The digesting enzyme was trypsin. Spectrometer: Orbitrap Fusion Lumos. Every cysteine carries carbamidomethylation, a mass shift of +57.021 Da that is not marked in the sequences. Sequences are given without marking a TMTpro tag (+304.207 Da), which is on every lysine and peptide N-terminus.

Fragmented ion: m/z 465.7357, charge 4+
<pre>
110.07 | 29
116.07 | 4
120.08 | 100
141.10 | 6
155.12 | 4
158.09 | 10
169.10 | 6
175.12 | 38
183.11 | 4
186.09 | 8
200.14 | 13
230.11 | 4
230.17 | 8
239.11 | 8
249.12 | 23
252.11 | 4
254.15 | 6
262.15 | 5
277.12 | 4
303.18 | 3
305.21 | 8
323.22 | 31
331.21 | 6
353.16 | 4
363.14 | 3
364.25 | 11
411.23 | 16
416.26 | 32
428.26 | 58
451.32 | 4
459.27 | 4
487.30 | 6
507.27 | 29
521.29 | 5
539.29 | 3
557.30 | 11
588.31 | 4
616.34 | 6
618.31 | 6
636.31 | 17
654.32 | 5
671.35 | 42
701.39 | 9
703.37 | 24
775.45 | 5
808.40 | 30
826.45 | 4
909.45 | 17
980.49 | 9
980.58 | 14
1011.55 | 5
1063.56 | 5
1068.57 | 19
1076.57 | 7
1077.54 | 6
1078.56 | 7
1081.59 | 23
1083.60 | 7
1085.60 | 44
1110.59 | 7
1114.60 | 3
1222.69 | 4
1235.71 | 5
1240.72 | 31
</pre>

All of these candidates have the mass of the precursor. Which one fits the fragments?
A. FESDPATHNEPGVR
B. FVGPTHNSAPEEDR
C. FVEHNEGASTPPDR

Best fit: A
Matching b and y ions: 9 for A, 1 for B and 1 for C.

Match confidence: 0.99
What each peak is: imm(H) = 110.07 | imm(F) = 120.08 | internal PA-CO = 141.10 | y1-NH3 = 158.09 | internal PA = 169.10 | y1 = 175.12 | internal TH = 239.11 | internal HN = 252.11 | internal PGV = 254.15 | whole tag = 305.21 | y3 = 331.21 | internal THN = 353.16 | y4-NH3 = 411.23 | y4 = 428.26 | y5-H2O = 539.29 | y5 = 557.30 | y6-NH3 = 654.32 | y6 = 671.35 | y7 = 808.40 | y8 = 909.45 | y9 = 980.49 | y10 = 1077.54